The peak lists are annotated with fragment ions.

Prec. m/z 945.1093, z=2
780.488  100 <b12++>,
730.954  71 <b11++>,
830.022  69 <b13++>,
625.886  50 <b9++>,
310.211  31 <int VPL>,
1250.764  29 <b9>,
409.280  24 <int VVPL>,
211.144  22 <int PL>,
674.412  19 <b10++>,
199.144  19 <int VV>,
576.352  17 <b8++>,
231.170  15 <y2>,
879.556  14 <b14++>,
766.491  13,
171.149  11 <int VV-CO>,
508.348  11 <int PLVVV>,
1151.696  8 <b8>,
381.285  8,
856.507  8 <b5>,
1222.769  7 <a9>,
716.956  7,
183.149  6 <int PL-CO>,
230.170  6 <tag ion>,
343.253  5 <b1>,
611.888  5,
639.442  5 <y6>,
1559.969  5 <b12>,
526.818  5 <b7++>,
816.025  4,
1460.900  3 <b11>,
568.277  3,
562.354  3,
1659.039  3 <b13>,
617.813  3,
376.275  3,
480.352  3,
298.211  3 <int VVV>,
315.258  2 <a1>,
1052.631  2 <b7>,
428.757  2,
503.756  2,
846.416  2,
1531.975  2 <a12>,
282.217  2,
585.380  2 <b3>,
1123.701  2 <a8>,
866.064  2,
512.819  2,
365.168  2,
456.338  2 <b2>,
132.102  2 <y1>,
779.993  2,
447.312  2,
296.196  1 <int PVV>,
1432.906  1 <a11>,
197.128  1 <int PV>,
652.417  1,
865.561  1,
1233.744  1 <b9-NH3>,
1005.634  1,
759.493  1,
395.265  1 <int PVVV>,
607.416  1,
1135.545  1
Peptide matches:
1. [+229.1629]-ILERDPVVVPLVVVI, 99%
Modifications: a TMT 6/10/11-plex tag on the N-terminus; Formula: C87[13C]4H158N19[15N]O22; Calculated monoisotopic mass: 1888.1964 Da; Error: +4.0 ppm; Explained intensity: 88%; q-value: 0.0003; Protein match: Ribonuclease J (rnj, A0ABX6NHR6); Protein positions: 538-552; Neutral mass: 1888.204 Da

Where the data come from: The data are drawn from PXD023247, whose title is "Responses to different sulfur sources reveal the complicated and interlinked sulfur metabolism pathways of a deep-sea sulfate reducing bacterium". Species sampled: Oceanidesulfovibrio marinus. The sample: run type: fraction series; strain: CS1; material: cells. Protease for the digest: trypsin. Which instrument and fragmentation? Q Exactive Plus and HCD.